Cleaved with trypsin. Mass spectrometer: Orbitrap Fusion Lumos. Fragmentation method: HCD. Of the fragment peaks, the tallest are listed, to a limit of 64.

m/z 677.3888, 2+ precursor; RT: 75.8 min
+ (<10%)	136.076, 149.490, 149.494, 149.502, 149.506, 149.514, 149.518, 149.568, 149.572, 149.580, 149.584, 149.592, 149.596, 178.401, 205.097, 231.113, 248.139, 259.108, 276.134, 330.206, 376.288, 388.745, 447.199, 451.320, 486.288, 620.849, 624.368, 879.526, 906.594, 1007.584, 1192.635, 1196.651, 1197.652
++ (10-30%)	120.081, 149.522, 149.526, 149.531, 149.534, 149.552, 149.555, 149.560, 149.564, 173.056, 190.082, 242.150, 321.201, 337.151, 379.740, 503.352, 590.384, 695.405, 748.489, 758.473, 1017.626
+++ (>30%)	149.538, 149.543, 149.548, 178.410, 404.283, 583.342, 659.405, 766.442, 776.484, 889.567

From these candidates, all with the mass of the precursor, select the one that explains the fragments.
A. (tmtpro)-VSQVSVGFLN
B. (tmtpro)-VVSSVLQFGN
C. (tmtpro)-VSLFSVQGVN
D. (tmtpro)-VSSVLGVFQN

The answer is B.

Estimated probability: 99%
Annotated peaks: 120.081 [imm. F], 173.056 [y(2)-NH3], 190.082 [y(2)], 337.151 [y(3)], 376.288 [a(1)], 404.283 [b(1)], 447.199 [y(4)-H2O], 503.352 [b(2)], 590.384 [b(3)], 659.405 [b(4)-H2O], 748.489 [a(5)], 758.473 [b(5)-H2O], 776.484 [b(5)], 889.567 [b(6)], 1017.626 [b(7)]